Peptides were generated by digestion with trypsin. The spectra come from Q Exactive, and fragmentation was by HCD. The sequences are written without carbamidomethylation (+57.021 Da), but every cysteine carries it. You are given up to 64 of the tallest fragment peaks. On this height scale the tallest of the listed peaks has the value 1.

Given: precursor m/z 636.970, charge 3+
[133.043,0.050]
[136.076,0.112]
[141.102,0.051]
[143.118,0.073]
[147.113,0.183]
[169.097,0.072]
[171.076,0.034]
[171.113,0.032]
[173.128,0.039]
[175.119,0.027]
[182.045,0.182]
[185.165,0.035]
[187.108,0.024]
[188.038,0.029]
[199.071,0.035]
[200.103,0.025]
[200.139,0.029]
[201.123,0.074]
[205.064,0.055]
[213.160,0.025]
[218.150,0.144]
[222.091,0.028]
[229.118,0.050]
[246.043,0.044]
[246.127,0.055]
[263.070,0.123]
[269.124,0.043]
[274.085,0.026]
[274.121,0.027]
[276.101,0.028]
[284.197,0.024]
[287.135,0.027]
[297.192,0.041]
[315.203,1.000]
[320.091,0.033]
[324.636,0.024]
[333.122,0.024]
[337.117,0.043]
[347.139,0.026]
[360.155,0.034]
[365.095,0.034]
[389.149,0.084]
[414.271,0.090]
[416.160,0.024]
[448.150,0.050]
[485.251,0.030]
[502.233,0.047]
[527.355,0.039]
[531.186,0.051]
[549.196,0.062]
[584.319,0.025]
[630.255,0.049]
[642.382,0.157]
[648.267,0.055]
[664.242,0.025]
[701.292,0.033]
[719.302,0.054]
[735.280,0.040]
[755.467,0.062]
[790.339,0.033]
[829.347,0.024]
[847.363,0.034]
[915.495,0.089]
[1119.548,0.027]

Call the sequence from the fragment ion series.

The precursor ion (m/z 636.970, charge 3+) has a neutral mass of 1907.888 Da.

y ions: C-terminus first, starting mass water plus a proton (19.018):
y1 147.113: +128.095 = K
y2 218.150: +71.037 = A
y3 315.203: +97.053 = P
y4 414.271: +99.068 = V
y5 527.355: +113.084 = L/I
y6 642.382: +115.027 = D
y7 755.467: +113.085 = L/I
y8 915.495: +160.028 = C(+57.02)
y10 1119.548: +204.053 = tentatively G + M(+15.99), order unknown
From the final y ion to the whole peptide (MH+): 789.35 = an unread stretch

b fragments, read from the N-terminus, starting with one proton (1.007):
b2 263.070: +262.063 = tentatively D + M(+15.99), or M + M, order unknown
b3 320.091: +57.021 = G
b4 448.150: +128.059 = Q
b5 549.196: +101.046 = T
b6 648.267: +99.071 = V
b7 719.302: +71.035 = A
b8 790.339: +71.037 = A
b9 847.363: +57.024 = G

Given the precursor mass, the b ion at 847.363 and the y ion at 915.495 break bonds that are 147.04 apart: M(+15.99)

Putting the steps together: [262.063]GQTVAAGM[Oxidation]CLDLVPAK. This is not a full sequence. I and L are not distinguished.

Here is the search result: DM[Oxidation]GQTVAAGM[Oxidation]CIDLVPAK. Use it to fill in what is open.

262.063 = DM[Oxidation] (calculated 262.062)
The whole peptide comes to 1907.879 Da, against 1907.888 measured.

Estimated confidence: high
Peaks accounted for: imm(C(cam)) = 133.043; internal PA-CO = 141.102; internal VA-CO = 143.118; y1 = 147.113; internal PA = 169.097; internal VA = 171.113; internal LV-CO = 185.165; b2-CH4SO = 199.071; internal AAG = 200.103; y2-H2O = 200.139; y2-NH3 = 201.123; internal M[Oxidation]G = 205.064; internal LV = 213.160; y2 = 218.150; internal ID = 229.118; internal CI-CO = 246.127; b2 = 263.070; internal GQT-H2O = 269.124; internal CI = 274.121; internal AGM[Oxidation] = 276.101; internal GQT = 287.135; y3-H2O = 297.192; y3 = 315.203; b3 = 320.091; internal M[Oxidation]GQ = 333.122; internal AAGM[Oxidation] = 347.139; internal GM[Oxidation]C = 365.095; internal CID = 389.149; y4 = 414.271; b4 = 448.150; internal CIDL = 502.233; y5 = 527.355; b5-H2O = 531.186; b5 = 549.196; b6-H2O = 630.255; y6 = 642.382; b6 = 648.267; b7-H2O = 701.292; b7 = 719.302; y7 = 755.467; b8 = 790.339; b9-H2O = 829.347; b9 = 847.363; y8 = 915.495; y10 = 1119.548